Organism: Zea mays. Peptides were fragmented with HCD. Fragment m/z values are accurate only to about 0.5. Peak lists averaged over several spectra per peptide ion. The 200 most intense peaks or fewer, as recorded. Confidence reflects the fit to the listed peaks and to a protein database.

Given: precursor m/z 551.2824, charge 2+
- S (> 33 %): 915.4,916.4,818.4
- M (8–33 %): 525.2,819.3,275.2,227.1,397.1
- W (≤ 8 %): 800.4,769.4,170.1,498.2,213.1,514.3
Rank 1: GEPFPSDPKK
Est. probability: 90%
Elemental formula: C50H76N12O16
Theoretical neutral mass: 1100.5502 Da
Intensity explained: 80%
Residues the ladder does not order: G1-E2, F4-P8
Ion assignments: b2-17 at 170.1 | y2 at 275.2 | y7-18 at 800.4 | y7 at 818.4 | y7 isotope at 819.3 | y8 at 915.4 | y8 isotope at 916.4